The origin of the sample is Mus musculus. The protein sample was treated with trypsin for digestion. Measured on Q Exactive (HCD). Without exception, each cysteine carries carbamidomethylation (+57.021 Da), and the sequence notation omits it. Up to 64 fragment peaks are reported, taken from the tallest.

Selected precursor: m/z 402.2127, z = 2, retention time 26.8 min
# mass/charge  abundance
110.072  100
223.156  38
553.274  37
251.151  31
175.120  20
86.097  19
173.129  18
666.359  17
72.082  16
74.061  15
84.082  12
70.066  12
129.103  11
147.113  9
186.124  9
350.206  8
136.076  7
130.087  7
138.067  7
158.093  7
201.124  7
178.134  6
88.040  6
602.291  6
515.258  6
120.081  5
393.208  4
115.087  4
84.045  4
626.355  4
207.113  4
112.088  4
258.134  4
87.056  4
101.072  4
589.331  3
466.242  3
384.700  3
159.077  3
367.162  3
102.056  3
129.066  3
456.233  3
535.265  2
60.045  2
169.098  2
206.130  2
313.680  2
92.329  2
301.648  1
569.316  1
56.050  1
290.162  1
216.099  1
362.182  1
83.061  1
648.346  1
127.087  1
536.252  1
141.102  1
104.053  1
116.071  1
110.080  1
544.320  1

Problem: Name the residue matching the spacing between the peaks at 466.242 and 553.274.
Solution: The peaks are 87.032 apart, matching serine (S) with residue mass 87.032.

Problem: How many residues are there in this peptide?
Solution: 7 residues long.

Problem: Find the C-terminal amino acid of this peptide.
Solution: Arginine, i.e. R.

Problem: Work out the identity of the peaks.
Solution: y1 = 175.120, y4 = 466.242, y5 = 553.274, y6 = 666.359, b2 = 251.151, y1-NH3 = 158.093, y3-NH3 = 362.182, y5-H2O = 535.265, y5-NH3 = 536.252, y6-H2O = 648.346, a2 = 223.156, prec-H2O²⁺ = 393.208, internal-LS-CO = 173.129, internal-LS = 201.124, imm S = 60.045, imm L/I = 86.097, imm H = 110.072, imm R-NH3 = 112.088, imm F = 120.081

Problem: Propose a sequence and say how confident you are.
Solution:
- HLSSGFR - high, 98%

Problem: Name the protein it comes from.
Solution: D-glucuronyl C5-epimerase (Glce, Q9EPS3), residues 42 to 48.

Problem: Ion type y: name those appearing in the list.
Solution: y1, y4, y5 and y6.

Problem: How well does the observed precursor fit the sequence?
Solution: The deviation from the calculated m/z of 402.2116 is +2.8 ppm.

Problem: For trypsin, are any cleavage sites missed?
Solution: There are none.